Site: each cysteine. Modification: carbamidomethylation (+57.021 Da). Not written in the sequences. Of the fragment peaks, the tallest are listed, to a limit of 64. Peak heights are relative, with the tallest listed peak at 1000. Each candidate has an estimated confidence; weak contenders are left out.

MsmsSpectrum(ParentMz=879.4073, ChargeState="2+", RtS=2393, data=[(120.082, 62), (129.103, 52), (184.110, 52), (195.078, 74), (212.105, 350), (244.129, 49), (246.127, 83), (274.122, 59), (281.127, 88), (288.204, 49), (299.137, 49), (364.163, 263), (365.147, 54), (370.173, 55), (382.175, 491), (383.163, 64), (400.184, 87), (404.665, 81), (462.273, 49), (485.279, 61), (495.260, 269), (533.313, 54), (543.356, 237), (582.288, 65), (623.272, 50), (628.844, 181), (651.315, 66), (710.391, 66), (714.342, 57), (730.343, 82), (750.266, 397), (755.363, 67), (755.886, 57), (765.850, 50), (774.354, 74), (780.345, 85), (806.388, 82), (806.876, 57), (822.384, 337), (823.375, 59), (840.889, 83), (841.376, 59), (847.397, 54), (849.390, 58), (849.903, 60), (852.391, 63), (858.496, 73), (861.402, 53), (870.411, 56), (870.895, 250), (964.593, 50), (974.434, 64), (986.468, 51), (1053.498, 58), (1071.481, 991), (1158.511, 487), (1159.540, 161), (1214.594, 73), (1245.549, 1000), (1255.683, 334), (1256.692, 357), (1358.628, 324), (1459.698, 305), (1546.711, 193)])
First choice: NPSTISSPGHCASLSRS (confidence 90%)
Formula: C70H116N24O27S
Theoretical neutral mass: 1756.8162 Da
Error: -9.2 ppm
Bond coverage: 10 of 16
From protein: Regenerating islet-derived protein 3-alpha (REG3A, Q06141)
Residues: 136-152
Matched peaks: y12+ (1245.549) | y10+ (1071.481) | b4-H2O+ (382.175) | y11+ (1158.511) | b2+ (212.105) | y16++ (822.384) | y13+ (1358.628) | y14+ (1459.698) | b5-H2O+ (495.260) | p-NH3++ (870.895) | y15+ (1546.711) | b3-H2O+ (281.127) | b4+ (400.184) | y7+ (780.345) | y14++ (730.343) | b2-NH3+ (195.078) | b6-H2O+ (582.288) | y9+ (974.434) | b4-NH3+ (383.163) | b9-H2O+ (823.375) | y10-H2O+ (1053.498) | p-H2O++ (870.411) | a2+ (184.110) | y12++ (623.272) | y4+ (462.273) | b3+ (299.137)

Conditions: The sample material stems from Homo sapiens. Fragmentation by HCD.